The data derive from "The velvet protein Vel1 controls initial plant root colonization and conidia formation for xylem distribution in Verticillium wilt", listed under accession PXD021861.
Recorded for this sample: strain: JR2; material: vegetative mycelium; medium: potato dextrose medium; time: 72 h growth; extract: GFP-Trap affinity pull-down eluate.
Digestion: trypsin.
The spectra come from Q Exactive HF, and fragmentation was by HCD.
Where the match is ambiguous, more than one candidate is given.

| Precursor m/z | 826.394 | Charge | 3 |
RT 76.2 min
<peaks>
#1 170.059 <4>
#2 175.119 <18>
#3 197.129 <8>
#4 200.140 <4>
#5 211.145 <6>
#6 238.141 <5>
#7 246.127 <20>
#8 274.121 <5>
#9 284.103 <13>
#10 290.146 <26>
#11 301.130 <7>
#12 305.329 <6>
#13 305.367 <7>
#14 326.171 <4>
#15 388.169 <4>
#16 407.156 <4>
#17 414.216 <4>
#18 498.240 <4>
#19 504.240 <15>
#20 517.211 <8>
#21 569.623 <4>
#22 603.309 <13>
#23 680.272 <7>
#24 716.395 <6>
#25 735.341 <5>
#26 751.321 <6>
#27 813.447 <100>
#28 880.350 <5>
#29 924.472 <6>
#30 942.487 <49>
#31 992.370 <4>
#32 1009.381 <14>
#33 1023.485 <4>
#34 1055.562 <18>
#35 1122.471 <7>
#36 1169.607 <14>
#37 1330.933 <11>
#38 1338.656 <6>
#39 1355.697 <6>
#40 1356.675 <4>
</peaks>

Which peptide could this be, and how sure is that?
- C[+57.0215]INEYAEEIWNIEPLVVDDR, 0.99

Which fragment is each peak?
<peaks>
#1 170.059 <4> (none)
#2 175.119 <18> (y1+)
#3 197.129 <8> (none)
#4 200.140 <4> (none)
#5 211.145 <6> (PL internal)
#6 238.141 <5> (none)
#7 246.127 <20> (a2+)
#8 274.121 <5> (b2+)
#9 284.103 <13> (none)
#10 290.146 <26> (y2+)
#11 301.130 <7> (WN internal)
#12 305.329 <6> (none)
#13 305.367 <7> (none)
#14 326.171 <4> (none)
#15 388.169 <4> (b3+)
#16 407.156 <4> (NEY internal)
#17 414.216 <4> (IWN internal)
#18 498.240 <4> (none)
#19 504.240 <15> (y4+)
#20 517.211 <8> (b4+)
#21 569.623 <4> (none)
#22 603.309 <13> (y5+)
#23 680.272 <7> (b5+)
#24 716.395 <6> (y6+)
#25 735.341 <5> (none)
#26 751.321 <6> (b6+)
#27 813.447 <100> (y7+)
#28 880.350 <5> (b7+)
#29 924.472 <6> (y8-H2O+)
#30 942.487 <49> (y8+)
#31 992.370 <4> (b8-NH3+)
#32 1009.381 <14> (b8+)
#33 1023.485 <4> (none)
#34 1055.562 <18> (y9+)
#35 1122.471 <7> (b9+)
#36 1169.607 <14> (y10+)
#37 1330.933 <11> (none)
#38 1338.656 <6> (y11-NH3+)
#39 1355.697 <6> (y11+)
#40 1356.675 <4> (none)
</peaks>

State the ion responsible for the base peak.
m/z 813.447 is labelled y7+, which refers to the last 7 residues (PLVVDDR), charge 1+.

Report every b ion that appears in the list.
b2, b3, b4, b5, b6, b7, b8 and b9.

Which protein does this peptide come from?
Alpha-1,4 glucan phosphorylase (VDGE_08981, A0A444S5B1), residues 913 to 932; number of other genes with the same peptide: 1.

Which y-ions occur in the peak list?
y1, y2, y4, y5, y6, y7, y8, y9, y10 and y11.